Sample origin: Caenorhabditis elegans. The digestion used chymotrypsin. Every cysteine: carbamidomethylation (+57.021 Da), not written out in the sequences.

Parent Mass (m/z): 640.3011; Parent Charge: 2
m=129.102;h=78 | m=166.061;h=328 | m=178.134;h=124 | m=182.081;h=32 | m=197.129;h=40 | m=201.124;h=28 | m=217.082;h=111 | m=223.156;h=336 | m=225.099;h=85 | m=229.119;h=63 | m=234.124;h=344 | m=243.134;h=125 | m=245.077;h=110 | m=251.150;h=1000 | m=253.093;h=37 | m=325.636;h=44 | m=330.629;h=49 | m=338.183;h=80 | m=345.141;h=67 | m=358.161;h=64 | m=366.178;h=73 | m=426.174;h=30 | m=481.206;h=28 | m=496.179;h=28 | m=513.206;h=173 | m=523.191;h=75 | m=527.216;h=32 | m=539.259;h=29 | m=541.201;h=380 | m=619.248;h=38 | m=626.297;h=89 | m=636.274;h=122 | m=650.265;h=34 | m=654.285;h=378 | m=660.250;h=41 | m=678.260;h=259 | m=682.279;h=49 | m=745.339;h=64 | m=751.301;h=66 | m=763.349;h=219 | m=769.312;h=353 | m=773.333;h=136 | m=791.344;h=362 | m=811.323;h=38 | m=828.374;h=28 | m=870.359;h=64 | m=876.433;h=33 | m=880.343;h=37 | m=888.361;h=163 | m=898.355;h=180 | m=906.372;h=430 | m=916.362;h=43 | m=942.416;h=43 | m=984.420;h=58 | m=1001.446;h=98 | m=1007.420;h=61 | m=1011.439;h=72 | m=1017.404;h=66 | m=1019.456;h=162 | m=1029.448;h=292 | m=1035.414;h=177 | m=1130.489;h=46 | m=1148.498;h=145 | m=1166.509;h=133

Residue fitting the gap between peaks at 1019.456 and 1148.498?
Gap: 129.042 | Match: glutamate (E) | Residue mass: 129.043

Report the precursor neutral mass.
1278.588 Da, the result of (m/z minus 1.00728) times 2.

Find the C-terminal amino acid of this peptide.
Leucine or isoleucine, symbol L/I.

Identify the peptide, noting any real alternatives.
{"LHSNSDHLDEL": "99%"}

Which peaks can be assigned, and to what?
y7	828.374
y8	942.416
y9	1029.448
y10	1166.509
b2	251.150
b3	338.183
b5	539.259
b6	654.285
b7	791.344
b9	1019.456
b10	1148.498
y2-H2O	243.134
y3-H2O	358.161
y9-H2O	1011.439
b6-H2O	636.274
b7-H2O	773.333
b9-H2O	1001.446
b10-H2O	1130.489
a2	223.156
a7	763.349
LD-CO internal	201.124
DE-CO internal	217.082
HS internal	225.099
LD internal	229.119
DE internal	245.077
DH internal	253.093
DHL internal	366.178
HSNS internal	426.174
DHLD internal	481.206